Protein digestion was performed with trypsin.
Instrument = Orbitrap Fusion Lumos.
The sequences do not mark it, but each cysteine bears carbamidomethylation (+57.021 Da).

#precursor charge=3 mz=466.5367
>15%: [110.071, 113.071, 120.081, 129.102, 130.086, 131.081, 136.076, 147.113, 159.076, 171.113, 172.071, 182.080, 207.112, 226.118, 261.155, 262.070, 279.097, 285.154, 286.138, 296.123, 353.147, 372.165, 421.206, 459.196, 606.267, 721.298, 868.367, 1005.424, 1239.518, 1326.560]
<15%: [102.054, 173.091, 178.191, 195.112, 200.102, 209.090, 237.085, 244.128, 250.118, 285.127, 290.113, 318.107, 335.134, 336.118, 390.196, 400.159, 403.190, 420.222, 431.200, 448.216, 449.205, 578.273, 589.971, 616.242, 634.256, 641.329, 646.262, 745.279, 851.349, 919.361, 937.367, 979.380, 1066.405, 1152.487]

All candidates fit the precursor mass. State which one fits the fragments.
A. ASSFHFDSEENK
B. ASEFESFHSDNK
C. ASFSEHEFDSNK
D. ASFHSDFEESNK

Answer: A

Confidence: 99%
Peak identities:
imm. E 102.054
imm. H 110.071
imm. F 120.081
y1-H2O 129.102
y1-NH3 130.086
y2^2+ 131.081
y1 147.113
b2 159.076
y2-NH3 244.128
y2 261.155
int SFH 372.165
y3 390.196
int HFD 400.159
int SSFH 459.196
y5 606.267
y6 721.298
y7-NH3 851.349
y7 868.367
y8 1005.424
y9 1152.487
y10 1239.518
y11 1326.560